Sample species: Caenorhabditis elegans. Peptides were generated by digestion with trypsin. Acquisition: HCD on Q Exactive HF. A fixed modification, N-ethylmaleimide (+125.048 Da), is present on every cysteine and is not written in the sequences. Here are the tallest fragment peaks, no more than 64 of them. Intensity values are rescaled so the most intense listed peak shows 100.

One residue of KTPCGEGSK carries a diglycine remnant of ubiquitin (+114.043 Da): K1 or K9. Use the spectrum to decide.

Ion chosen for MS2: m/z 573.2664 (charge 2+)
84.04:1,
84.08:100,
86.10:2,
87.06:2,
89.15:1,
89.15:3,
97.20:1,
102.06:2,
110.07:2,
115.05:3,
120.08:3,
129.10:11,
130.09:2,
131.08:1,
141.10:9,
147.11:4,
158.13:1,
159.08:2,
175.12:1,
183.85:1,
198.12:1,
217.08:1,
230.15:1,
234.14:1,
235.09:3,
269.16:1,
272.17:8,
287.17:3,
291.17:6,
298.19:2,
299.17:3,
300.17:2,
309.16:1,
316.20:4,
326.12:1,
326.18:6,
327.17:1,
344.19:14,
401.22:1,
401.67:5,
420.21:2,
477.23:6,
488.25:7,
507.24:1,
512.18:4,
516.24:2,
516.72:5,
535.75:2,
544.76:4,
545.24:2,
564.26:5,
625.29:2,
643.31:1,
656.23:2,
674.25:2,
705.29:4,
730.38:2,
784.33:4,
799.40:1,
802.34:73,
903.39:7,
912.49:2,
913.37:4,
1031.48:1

K(gg)TPCGEGSK, with K1 as the site. A modification at K1 accounts for b2 at 344.19, y7 at 802.34 and y8 at 903.39, whereas one at K9 does not.

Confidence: very strong
Peaks accounted for:
84.04,Imm-E-18
84.08,Imm-K-17
102.06,Imm-E
129.10,y1-18
130.09,y1-17
147.11,y1
234.14,y2
291.17,y3
316.20,a2
326.18,b2-18
327.17,b2-17
344.19,b2
401.67,y7^2
420.21,y4
477.23,y5
512.18,PCGE internal
564.26,prec-18^2
656.23,PCGEGS internal
705.29,y6
784.33,y7-18
802.34,y7
903.39,y8